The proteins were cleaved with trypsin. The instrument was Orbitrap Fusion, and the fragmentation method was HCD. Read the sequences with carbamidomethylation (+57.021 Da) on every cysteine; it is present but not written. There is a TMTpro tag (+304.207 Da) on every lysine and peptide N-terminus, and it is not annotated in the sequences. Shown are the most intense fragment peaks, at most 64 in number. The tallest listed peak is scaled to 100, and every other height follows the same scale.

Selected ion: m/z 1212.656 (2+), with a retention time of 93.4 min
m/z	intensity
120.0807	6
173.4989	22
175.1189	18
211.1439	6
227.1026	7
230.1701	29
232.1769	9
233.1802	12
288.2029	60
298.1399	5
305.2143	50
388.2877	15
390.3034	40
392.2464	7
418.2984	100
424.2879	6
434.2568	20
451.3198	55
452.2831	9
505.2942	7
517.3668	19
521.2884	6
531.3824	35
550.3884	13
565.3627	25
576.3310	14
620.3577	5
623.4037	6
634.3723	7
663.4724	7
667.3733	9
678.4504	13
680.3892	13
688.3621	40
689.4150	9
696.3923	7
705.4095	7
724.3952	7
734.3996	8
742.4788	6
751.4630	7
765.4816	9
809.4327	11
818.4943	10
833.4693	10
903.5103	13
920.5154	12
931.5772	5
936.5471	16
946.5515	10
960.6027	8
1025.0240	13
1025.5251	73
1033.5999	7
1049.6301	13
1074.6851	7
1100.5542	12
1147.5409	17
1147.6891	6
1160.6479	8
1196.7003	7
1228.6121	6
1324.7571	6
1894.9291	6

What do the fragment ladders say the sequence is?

Precursor at m/z 1212.656 and 2+, hence neutral mass 2423.297 Da.

y-ion series, C-terminus onward, starting at 19.018 (water plus a proton):
y1 451.3198: +432.3020 = K(+304.21)
y2 565.3627: +114.0429 = N
y3 680.3892: +115.0265 = D
y4 809.4327: +129.0435 = E
y6 1100.5542: +291.1215 = a gap (could be Q + Y, in either order)
y7 1228.6121: +128.0579 = Q
From the end of the y ladder to the whole peptide (MH+): 1195.69 = residues left unassigned

b ladder (N-terminus first), start = proton (1.007):
b1 418.2984: +417.2911 = L/I with the terminal +304.21
b2 531.3824: +113.0840 = L/I
b3 678.4504: +147.0680 = F
b4 765.4816: +87.0312 = S
b6 936.5471: +171.0655 = a gap (could be G + N, in either order)
b7 1049.6301: +113.0830 = L/I
b8 1196.7003: +147.0702 = F
b9 1324.7571: +128.0568 = Q

Together the steps give LLFS[171.0655]LFQ[291.1215]EDNK, with each open stretch written as its mass. Any L could be I.

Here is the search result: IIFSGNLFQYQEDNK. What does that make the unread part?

- GN: calculated 171.064, observed 171.0655
- YQ: calculated 291.122, observed 291.1215
Peptide mass: 2423.298 Da (calculated).

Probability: 0.99
Peaks accounted for: {"y1": 451.3198, "y2": 565.3627, "y3": 680.3892, "y4": 809.4327, "y6": 1100.5542, "y7": 1228.6121, "b1": 418.2984, "b2": 531.3824, "b3": 678.4504, "b4": 765.4816, "b6": 936.5471, "b7": 1049.6301, "b8": 1196.7003, "b9": 1324.7571, "a1": 390.3034, "F immonium": 120.0807, "tag ion": 305.2143}